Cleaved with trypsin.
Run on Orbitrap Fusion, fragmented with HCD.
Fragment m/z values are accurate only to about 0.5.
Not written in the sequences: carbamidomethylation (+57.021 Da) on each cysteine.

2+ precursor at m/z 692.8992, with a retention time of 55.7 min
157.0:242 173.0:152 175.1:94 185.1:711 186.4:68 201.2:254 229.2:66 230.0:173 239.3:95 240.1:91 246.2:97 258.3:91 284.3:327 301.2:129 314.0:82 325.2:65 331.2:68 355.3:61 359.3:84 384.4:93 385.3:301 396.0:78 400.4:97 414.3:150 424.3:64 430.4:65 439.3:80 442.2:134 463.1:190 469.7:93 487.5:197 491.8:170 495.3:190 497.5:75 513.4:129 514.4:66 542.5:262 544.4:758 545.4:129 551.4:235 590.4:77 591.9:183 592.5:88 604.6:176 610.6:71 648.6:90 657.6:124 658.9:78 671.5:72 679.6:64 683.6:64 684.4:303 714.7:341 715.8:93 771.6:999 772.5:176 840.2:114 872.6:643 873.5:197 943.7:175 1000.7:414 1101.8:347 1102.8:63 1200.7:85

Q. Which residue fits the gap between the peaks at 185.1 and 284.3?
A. Gap: 99.2 | Match: valine (V) | Residue mass: 99.1

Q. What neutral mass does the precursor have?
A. Multiplying (m/z − 1.00728) by 2 gives a neutral mass of 1383.784 Da.

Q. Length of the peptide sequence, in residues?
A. Its length is 16 residues.

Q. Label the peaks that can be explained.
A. 771.6 [y9+] | 544.4 [y6+] | 185.1 [b2+] | 872.6 [y10+] | 1000.7 [y12+] | 1101.8 [y13+] | 714.7 [y8+] | 284.3 [b3+] | 684.4 [prec-H2O++] | 385.3 [b4+] | 551.4 [y13++] | 487.5 [y5+] | 873.5 [y10+ M+1] | 495.3 [b6-H2O+] | 772.5 [y9+ M+1] | 943.7 [y11+] | 545.4 [y6+ M+1] | 513.4 [b6+] | 657.6 [y7+] | 246.2 [y2+] | 715.8 [y8+ M+1] | 648.6 [y15-H2O++] | 1200.7 [y14+] | 359.3 [y3+] | 671.5 [b8+] | 229.2 [y2-NH3+] | 430.4 [y4+] | 424.3 [b5-H2O+] | 1102.8 [y13+ M+1]

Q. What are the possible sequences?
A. ALVTGATGGLGGAIAR
Assignment confidence: 0.99

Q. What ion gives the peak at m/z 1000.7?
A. At m/z 1000.7 the ion is y12+, which denotes the last 12 residues (GATGGLGGAIAR), charge 1+.

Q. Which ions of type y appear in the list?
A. y2, y3, y4, y5, y6, y7, y8, y9, y10, y11, y12, y13 and y14.